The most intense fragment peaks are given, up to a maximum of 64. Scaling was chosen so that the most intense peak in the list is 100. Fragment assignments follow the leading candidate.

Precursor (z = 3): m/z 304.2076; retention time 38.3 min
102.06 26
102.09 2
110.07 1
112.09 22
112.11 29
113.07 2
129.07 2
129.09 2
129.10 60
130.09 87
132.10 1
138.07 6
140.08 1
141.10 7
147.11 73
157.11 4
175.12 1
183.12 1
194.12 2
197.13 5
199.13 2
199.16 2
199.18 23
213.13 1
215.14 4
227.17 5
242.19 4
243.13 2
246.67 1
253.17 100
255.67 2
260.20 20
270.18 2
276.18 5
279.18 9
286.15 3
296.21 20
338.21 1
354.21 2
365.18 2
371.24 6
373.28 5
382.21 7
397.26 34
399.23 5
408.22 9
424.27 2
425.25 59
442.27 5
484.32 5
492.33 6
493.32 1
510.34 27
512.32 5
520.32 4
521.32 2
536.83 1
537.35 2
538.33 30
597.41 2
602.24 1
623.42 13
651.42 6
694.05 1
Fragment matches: 130.09 y1-NH3, 147.11 y1, 129.10 y1-H2O, 425.25 b3, 397.26 a3, 538.33 b4, 112.11 a1, 510.34 a4, 102.06 imm. E, 199.18 int(IL-CO), 112.09 imm. R-NH3, 260.20 y2, 296.21 b2, 623.42 a5, 279.18 b2-NH3, 408.22 b3-NH3, 651.42 b5, 512.32 int(REIL), 399.23 int(REI), 373.28 y3, 227.17 int(IL), 242.19 y2-H2O, 215.14 int(EI-CO), 520.32 b4-H2O, 286.15 int(RE), 243.13 int(EI), 213.13 b3^2
Match: [Delta:H(2)C(2)]-IREILIK (fairly confident)
PTMs: an acetaldehyde adduct on the N-terminus | Neutral mass: 909.601 Da | Order taken from the database: I1-R2

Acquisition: The protease here was trypsin. Fragmentation: HCD; instrument: Q Exactive.